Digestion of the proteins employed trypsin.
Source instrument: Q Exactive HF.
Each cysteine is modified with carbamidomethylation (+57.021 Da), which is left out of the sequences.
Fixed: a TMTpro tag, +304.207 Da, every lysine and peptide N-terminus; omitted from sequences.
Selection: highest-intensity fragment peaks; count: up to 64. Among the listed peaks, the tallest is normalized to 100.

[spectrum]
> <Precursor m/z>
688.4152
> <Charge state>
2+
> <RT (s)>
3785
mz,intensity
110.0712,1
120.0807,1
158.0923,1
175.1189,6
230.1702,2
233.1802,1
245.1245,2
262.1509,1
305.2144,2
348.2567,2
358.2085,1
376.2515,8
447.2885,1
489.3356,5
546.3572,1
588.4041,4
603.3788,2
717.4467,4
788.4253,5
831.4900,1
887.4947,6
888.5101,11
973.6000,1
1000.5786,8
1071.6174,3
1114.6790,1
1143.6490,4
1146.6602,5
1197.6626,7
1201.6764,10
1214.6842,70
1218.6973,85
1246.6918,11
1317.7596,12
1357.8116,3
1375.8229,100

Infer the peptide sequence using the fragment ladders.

A precursor at m/z 688.4152 with charge 2+ means a neutral mass of 1374.816 Da.

y series from the C-terminal end, starting value H2O + H+ (19.018):
y1 175.1189: +156.1011 = R
y2 262.1509: +87.0320 = S
y(n) 788.4253: +526.2744 = an open gap
y(n) 887.4947: +99.0694 = V
y(n) 1000.5786: +113.0839 = L/I
Difference between MH+ and the last y ion: 375.24 = A with the terminal +304.21

Take a proton (1.007) as the start and read the b series from the N-terminus:
b1 376.2515: +375.2442 = A with the terminal +304.21
b2 489.3356: +113.0841 = L/I
b3 588.4041: +99.0685 = V
b4 717.4467: +129.0426 = E
b(n) 831.4900: +114.0433 = tentatively N, or G + G
b(n) 888.5101: +57.0201 = G
b(n) 1114.6790: +226.1689 = tentatively L/I + L/I
The last b ion falls 243.13 short of MH+ minus water, which corresponds to a gap consistent with R + S

Sequence with mass gaps: ALVE[114.0433]G[226.1689]SR. L stands for leucine or isoleucine, which have the same mass.

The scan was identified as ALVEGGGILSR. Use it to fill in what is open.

The gap of 114.0433 is GG, calculated 114.043.
The gap of 226.1689 is IL, calculated 226.168.
Its calculated mass is 1374.816 Da, and the precursor gives 1374.816.

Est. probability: 0.99
Peak labels: {"precursor": 1375.8229, "b7": 888.5101, "b1": 376.2515, "y10": 1000.5786, "y1": 175.1189, "y9": 887.4947, "y8": 788.4253, "b2": 489.3356, "b3": 588.4041, "b4": 717.4467, "intact tag": 305.2144, "a1": 348.2567, "y2-NH3": 245.1245, "y3-NH3": 358.2085, "b9": 1114.6790, "y1-NH3": 158.0923, "b6": 831.4900, "y2": 262.1509}